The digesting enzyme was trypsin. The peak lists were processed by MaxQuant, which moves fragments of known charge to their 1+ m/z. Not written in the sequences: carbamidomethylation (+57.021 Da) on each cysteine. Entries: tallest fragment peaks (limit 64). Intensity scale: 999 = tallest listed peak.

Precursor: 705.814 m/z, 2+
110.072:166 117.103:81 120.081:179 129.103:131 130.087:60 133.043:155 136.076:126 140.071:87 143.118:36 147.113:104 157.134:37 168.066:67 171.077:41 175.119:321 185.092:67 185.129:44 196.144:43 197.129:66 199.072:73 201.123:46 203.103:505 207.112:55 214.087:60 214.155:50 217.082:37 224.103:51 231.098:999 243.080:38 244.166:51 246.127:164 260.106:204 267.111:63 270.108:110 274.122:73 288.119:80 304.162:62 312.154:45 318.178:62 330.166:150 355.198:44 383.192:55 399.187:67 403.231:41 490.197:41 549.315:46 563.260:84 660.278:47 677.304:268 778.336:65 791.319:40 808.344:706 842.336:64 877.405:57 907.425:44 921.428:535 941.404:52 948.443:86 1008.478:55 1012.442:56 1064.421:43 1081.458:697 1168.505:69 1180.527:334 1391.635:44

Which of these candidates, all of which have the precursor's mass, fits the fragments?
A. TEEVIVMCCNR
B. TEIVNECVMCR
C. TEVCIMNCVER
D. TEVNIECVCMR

Choose C, TEVCIMNCVER. How many b and y ions match? 3 for A, 3 for B, 12 for C and 5 for D.

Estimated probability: 0.99
Annotated peaks: immonium C(cam) = 133.04 | y1 = 175.12 | a2 = 203.10 | b2 = 231.10 | int CI-CO = 246.13 | int VC = 260.11 | int CI = 274.12 | y2 = 304.16 | b3-H2O = 312.15 | b3 = 330.17 | y3 = 403.23 | b4 = 490.20 | y4 = 563.26 | y5-NH3 = 660.28 | y5 = 677.30 | y6-NH3 = 791.32 | y6 = 808.34 | y7 = 921.43 | y8 = 1081.46 | y9 = 1180.53